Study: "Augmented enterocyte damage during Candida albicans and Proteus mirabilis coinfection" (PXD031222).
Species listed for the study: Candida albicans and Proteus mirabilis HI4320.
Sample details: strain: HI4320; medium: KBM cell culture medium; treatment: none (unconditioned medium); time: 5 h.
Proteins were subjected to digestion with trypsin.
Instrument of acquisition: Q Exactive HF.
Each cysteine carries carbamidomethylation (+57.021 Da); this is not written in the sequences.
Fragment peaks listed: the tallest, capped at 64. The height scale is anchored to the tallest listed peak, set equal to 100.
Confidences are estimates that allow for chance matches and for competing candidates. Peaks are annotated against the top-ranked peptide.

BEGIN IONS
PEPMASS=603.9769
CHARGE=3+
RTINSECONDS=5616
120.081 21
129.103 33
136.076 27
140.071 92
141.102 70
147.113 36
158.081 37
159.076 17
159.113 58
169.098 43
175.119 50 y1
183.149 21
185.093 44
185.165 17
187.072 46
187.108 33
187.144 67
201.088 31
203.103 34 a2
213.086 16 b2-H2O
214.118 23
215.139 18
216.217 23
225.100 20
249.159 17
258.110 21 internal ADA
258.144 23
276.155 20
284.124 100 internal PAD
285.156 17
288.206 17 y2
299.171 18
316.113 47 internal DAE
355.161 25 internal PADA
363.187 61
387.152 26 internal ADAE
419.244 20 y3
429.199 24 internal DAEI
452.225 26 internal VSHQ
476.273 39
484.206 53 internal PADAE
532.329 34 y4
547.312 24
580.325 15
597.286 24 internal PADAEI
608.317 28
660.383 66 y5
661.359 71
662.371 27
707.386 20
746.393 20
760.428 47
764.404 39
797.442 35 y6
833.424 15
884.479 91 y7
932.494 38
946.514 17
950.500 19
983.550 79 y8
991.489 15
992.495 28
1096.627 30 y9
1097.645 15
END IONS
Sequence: ETPADAEIVSHQLMLR
Confidence in the match: very high
Alternative assignments: none
Molecular formula: C77H128N22O26S | Calculated mass: 1808.9091 Da | Intensity explained: 37% | Backbone bonds with an ion: 9 of 15 | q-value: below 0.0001 | Precursor neutral mass: 1808.909 Da | Residues whose order the peaks leave open: E1-E7
Probable second peptide in the scan: VSGGLHGVGVSVVNALSEK, charge 3, m/z 603.67; its peaks: y1 = 147.113; b2 = 187.108; y2 = 276.155; y3 = 363.187; y4 = 476.273; y5 = 547.312; b7 = 608.317; b8 = 707.386; b9 = 764.404